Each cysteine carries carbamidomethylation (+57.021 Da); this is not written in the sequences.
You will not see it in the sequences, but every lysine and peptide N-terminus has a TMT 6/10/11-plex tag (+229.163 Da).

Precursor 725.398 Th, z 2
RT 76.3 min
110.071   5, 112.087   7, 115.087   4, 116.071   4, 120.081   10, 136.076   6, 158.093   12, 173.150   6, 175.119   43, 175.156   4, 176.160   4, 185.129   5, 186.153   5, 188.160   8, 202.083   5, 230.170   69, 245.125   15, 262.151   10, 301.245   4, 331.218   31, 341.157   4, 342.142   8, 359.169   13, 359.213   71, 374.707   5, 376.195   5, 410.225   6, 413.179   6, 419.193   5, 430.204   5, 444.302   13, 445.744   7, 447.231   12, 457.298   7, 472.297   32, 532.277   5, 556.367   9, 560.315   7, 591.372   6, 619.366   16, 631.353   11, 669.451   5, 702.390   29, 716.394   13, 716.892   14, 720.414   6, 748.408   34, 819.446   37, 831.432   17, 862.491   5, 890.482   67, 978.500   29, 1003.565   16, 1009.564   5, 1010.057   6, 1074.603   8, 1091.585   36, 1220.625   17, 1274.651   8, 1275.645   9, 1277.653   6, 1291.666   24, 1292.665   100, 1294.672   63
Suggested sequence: ELFEAAIANSR (confidence 99%)
Modifications: only the fixed ones | Molecular formula: C61[13C]4H105N16[15N]O20 | Calculated monoisotopic mass: 1448.7826 Da | Bond coverage: 10 of 10 | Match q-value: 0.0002 | Source protein: ATP-binding region, ATPase-like (SEM0037, Q79N42) | Protein positions: 505-515 | Precursor neutral mass: 1448.781 Da
Fragment annotation: imm. R-NH3 (112.09), imm. F (120.08), y1-NH3 (158.09), y1 (175.12), AI internal (185.13), NS internal (202.08), whole tag (230.17), y2-NH3 (245.13), y2 (262.15), a1 (331.22), y3-NH3 (359.17), b1 (359.21), y3 (376.20), FEAA internal (419.19), y4-NH3 (430.20), a2 (444.30), y4 (447.23), b2 (472.30), y5 (560.32), a3 (591.37), b3 (619.37), y6 (631.35), y7 (702.39), prec-H2O^2 (716.39), prec-NH3^2 (716.89), a4 (720.41), b4 (748.41), b5 (819.45), y8 (831.43), a6 (862.49), b6 (890.48), y9 (978.50), b7 (1003.57), b8 (1074.60), y10 (1091.59)

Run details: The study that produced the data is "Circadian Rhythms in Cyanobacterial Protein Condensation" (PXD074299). This sample is of Synechococcus elongatus PCC 7942 = FACHB-805 origin. Recorded for this sample: strain: PCC 7942; time: dawn; extract: soluble supernatant fraction. Cleavage enzyme: trypsin. Fragmentation: HCD; instrument: Orbitrap Fusion Lumos.